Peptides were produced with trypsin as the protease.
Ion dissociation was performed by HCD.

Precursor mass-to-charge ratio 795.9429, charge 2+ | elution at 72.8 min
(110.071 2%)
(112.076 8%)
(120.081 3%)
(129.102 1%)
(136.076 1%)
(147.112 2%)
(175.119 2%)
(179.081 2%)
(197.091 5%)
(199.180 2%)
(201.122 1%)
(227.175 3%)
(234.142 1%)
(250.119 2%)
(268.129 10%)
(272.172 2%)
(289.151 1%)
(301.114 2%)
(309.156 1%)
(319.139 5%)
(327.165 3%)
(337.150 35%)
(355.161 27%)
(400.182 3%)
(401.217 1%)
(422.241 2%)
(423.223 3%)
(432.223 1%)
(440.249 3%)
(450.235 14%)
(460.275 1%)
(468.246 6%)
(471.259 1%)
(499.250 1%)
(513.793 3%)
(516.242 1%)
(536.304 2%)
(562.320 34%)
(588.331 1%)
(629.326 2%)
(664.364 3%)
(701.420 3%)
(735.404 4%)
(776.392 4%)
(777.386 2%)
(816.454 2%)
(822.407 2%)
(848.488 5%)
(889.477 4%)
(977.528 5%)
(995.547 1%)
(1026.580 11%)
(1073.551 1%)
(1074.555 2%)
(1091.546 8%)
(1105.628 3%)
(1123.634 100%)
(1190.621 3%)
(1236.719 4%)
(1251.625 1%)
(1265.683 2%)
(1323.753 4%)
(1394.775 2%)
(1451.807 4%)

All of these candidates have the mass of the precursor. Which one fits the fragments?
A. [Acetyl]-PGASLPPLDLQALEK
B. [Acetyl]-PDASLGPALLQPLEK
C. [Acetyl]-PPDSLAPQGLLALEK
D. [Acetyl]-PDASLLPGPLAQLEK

A.

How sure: 0.99
Peak labels: 1123.634 = y10 | 337.150 = b4-H2O | 562.320 = y10^2 | 355.161 = b4 | 450.235 = b5-H2O | 1026.580 = y9 | 268.129 = b3 | 112.076 = a1 | 468.246 = b5 | 197.091 = b2 | 1236.719 = y11 | 1323.753 = y12 | 1451.807 = y14 | 440.249 = a5 | 664.364 = int(PPLDLQ) | 701.420 = y6 | 327.165 = a4 | 1105.628 = y10-H2O | 513.793 = y9^2 | 423.223 = int(PPLD) | 179.081 = b2-H2O | 147.112 = y1 | 250.119 = b3-H2O | 1394.775 = y13 | 536.304 = int(PPLDL) | 816.454 = y7 | 460.275 = y4 | 129.102 = y1-H2O | 588.331 = y5 | 201.122 = int(SL)